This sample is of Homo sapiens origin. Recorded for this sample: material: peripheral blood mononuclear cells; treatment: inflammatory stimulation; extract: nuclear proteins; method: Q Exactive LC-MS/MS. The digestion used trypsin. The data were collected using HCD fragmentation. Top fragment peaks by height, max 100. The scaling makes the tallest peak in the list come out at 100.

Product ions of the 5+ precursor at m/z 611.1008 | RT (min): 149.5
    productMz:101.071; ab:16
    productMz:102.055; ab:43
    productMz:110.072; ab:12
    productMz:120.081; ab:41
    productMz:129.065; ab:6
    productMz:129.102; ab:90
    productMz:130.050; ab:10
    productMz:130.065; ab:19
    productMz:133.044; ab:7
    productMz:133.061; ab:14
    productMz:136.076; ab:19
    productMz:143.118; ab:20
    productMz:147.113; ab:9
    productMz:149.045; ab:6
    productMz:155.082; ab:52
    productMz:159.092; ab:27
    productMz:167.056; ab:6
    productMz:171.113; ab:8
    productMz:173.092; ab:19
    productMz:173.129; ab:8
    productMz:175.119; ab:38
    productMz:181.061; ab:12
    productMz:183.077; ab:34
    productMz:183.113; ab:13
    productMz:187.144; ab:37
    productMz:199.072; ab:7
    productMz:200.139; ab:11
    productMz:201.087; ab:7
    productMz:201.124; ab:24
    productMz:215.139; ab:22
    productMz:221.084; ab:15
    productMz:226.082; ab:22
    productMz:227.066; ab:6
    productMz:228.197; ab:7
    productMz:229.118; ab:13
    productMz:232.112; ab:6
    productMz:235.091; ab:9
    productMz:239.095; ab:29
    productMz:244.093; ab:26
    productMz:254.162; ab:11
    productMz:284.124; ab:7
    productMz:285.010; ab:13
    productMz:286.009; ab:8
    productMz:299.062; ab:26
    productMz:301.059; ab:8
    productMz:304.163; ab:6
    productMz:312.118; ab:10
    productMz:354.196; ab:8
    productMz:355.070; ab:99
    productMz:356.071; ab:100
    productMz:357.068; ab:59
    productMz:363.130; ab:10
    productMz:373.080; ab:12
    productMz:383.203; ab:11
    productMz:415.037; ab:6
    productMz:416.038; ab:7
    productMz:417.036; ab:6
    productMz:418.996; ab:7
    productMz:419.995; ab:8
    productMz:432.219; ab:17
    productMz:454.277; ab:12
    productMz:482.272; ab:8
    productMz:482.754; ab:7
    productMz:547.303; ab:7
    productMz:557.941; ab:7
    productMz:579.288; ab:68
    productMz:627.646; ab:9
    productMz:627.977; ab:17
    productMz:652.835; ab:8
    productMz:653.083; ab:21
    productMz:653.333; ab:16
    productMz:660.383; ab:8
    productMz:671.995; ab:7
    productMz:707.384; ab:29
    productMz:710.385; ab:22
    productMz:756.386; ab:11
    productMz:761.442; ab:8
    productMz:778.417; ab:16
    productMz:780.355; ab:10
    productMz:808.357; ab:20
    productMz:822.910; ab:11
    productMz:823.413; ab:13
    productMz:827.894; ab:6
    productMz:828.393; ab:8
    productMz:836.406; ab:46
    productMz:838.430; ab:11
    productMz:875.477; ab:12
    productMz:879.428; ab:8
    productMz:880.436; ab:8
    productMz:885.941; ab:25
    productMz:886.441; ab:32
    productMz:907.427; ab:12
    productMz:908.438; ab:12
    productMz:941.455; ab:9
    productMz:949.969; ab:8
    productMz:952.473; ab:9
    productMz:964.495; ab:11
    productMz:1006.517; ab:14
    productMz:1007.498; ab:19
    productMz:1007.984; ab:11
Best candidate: EAENPREVLDQVC[Carbamidomethyl]YRVEWAKFQER
ID confidence: 99%
Close rivals: none
Calculated mass: 3050.4669 Da
Mass error: +0.3 ppm
Explained intensity: 37%
Species: Homo sapiens
Assigned peaks: imm. Q (101.071), a1 (102.055), imm. F (120.081), imm. C(cam) (133.044), imm. Y (136.076), imm. W (159.092), a2 (173.092), y1 (175.119), b2-H2O (183.077), b2 (201.087), y2 (304.163), b3-H2O (312.118), y5++ (354.196), int(PRE) (383.203), y3 (432.219), int(PREV) (482.272), y7++ (482.754), y12+++ (557.941), y4 (579.288), y15+++ (671.995), y5 (707.384), int(PREVLD) (710.385), y11++ (756.386), y6 (778.417), b7-H2O (808.357), y12-NH3++ (827.894), y12-NH3++ M+1 (828.393), y12++ (836.406), y13++ (885.941), y13++ M+1 (886.441), b8-H2O (907.427), b8-H2O M+1 (908.438), y14-NH3++ (941.455), y14++ (949.969), y7 (964.495)